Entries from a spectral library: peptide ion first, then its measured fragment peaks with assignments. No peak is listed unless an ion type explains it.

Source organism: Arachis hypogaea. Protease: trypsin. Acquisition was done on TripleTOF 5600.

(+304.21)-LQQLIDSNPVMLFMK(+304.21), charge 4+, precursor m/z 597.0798
104.052 = 79 "Imm-M"
169.134 = 154 "PV-CO internal"
197.127 = 234 "PV internal"
257.123 = 79 "QQ internal"
390.298 = 149 "a1"
414.162 = 66 "DSNP internal"
418.294 = 991 "b1"
451.315 = 743 "y1"
518.366 = 67 "a2"
546.349 = 666 "b2"
582.356 = 759 "y2"
646.422 = 84 "a3"
674.412 = 1000 "b3"
729.432 = 331 "y3"
787.490 = 598 "b4"
842.499 = 97 "y4"
900.591 = 128 "b5"
973.550 = 219 "y5"
1084.632 = 70 "b7-H2O"
1169.667 = 84 "y7"
1216.689 = 204 "b8"
Assignment confidence: 0.99

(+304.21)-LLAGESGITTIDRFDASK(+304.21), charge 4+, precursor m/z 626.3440
129.064 = 43 "AG internal"
159.075 = 52 "AS internal"
187.070 = 122 "GE internal"
215.138 = 57 "IT internal"
305.211 = 173 "intact tag"
390.297 = 135 "a1"
418.294 = 1000 "b1"
451.314 = 146 "y1"
503.382 = 75 "a2"
514.287 = 65 "y6++"
531.391 = 291 "b2"
602.411 = 378 "b3"
609.390 = 64 "y3"
628.344 = 108 "y8++"
659.451 = 149 "b4"
729.412 = 118 "y10++"
788.478 = 141 "b5"
814.446 = 83 "y12++"
875.524 = 49 "b6"
914.515 = 110 "b7-H2O"
932.545 = 208 "b7"
1142.622 = 63 "y7"
1356.731 = 179 "y9"
1457.777 = 405 "y10"
Assignment confidence: 0.99

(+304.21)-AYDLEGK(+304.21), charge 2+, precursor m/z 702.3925
136.075 = 223 "Imm-Y"
305.209 = 745 "intact tag"
376.251 = 1000 "b1"
451.312 = 484 "y1"
508.331 = 528 "y2"
511.311 = 331 "a2"
539.307 = 257 "b2"
620.353 = 257 "y3-NH3"
654.347 = 770 "b3"
693.401 = 298 "parent-H2O++"
750.452 = 671 "y4"
767.428 = 482 "b4"
865.476 = 231 "y5"
896.448 = 329 "b5"
1028.546 = 561 "y6"
Assignment confidence: 0.99